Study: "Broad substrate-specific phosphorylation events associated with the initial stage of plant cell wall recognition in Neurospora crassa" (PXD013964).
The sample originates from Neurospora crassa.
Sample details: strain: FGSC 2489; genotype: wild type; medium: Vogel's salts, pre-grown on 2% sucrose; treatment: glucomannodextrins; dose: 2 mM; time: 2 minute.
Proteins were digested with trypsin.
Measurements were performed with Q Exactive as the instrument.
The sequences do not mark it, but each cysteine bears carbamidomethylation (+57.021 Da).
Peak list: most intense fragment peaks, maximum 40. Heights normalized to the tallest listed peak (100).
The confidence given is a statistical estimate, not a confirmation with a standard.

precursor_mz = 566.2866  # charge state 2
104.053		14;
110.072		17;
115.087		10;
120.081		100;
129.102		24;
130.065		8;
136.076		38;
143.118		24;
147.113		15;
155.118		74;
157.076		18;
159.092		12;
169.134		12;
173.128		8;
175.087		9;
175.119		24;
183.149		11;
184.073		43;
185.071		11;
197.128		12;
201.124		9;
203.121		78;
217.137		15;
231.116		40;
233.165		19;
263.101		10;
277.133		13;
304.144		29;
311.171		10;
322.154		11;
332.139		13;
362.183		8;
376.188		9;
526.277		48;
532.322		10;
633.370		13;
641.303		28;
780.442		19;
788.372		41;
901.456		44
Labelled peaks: 104.053 imm M, 120.081 imm F, 175.119 y1+, 203.121 a2+, 231.116 b2+, 263.101 internal FD, 362.183 y3-NH3+, 376.188 internal LFD, 526.277 y4+, 641.303 y5+, 788.372 y6+, 901.456 y7+
Ranked matches:
* VMLFDFFGR, secure, 99%
Modified residues: none
Chemical formula: C55H78N12O12S
Bonds covered: 5 of 8
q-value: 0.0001
Protein match: Alpha/beta hydrolase (NCU03158, Q7SEX3)
Organism: Neurospora crassa